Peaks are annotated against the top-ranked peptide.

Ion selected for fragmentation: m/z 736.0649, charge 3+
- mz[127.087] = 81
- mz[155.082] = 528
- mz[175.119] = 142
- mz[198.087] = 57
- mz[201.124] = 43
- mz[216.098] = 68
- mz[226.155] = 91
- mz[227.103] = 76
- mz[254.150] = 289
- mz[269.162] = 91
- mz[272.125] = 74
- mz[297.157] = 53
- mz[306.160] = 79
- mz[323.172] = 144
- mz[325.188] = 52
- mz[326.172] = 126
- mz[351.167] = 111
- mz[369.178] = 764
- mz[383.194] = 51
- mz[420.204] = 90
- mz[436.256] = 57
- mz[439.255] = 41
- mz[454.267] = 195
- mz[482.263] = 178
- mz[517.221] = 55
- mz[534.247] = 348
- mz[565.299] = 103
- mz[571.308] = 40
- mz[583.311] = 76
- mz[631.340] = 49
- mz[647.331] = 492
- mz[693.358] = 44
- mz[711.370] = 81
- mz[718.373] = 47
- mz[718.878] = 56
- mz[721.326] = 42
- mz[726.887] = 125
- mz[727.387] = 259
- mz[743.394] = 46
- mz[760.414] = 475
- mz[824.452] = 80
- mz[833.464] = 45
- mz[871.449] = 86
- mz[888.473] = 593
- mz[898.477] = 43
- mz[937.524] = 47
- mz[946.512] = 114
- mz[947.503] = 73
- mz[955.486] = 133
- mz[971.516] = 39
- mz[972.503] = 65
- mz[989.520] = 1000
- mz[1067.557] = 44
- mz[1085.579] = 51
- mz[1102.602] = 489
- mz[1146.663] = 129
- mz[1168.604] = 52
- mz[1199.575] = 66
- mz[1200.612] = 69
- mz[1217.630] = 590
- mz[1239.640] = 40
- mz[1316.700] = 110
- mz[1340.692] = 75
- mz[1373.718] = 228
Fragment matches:
* 175.119 = y1 +R
* 1067.557 = y10
* 1168.604 = y11 +T
* 1239.640 = y12 +A
* 727.387 = y14^2 +LT
* 833.464 = y16^2 +VI
* 946.512 = y18^2 +PE
* 216.098 = b3 +GGT
* 1340.692 = b14
* 718.878 = y14-NH3^2
* 824.452 = y16-H2O^2
* 198.087 = b3-H2O
* 297.157 = b4-H2O
Proposed sequence: GGTVPEVILTATNSEHAIAAVR
Chance of being right: 0.90
Calculated monoisotopic mass: 2205.1753 Da
Error: -1.1 ppm
Share of listed intensity explained: 11%
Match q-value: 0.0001
From protein: Uncharacterized HTH-type transcriptional regulator Rv2282c (Rv2282c, P9WMF3)
Stretches of unproven order: G1-T3, P5-E6, V7-I8, L9-T10, N13-S14, E15-V21

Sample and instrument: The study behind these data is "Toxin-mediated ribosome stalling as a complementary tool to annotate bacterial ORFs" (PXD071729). Source organism: Mycobacterium tuberculosis H37Rv. Enzymatic digestion was performed using trypsin. Mass spectrometer: Orbitrap Eclipse.